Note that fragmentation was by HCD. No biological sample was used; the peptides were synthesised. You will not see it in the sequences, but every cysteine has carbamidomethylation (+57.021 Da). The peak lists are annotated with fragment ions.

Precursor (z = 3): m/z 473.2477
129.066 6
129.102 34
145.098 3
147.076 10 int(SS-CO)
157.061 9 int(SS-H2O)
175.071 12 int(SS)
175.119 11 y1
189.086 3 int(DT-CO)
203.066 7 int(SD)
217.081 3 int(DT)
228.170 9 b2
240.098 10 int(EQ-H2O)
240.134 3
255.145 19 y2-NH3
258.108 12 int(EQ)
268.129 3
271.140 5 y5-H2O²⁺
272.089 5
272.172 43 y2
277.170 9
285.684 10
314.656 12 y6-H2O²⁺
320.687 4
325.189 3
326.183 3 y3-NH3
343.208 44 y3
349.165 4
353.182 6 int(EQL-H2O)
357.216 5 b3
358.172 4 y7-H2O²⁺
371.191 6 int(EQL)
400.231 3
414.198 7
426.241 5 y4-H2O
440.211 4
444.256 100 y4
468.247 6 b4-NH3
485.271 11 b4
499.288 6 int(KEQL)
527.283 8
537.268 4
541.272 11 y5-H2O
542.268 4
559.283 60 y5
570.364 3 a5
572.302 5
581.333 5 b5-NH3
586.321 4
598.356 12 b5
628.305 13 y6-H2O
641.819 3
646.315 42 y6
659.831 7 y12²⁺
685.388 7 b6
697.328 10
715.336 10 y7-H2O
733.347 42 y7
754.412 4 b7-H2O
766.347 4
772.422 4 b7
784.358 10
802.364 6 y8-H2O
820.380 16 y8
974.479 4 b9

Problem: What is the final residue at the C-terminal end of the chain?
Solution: Arginine (R)

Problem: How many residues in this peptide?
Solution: 13 residues in total.

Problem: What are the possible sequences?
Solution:
1. VKEQLSSSDTAPR, probability 99%

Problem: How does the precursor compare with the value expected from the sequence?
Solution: By calculation the m/z is 473.2476, which means an error of +0.3 ppm.

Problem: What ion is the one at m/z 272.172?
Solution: Assignment for m/z 272.172: y2, i.e. the last 2 residues (PR), charge 1+.

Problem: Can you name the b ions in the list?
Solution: b2, b3, b4, b5, b6, b7 and b9.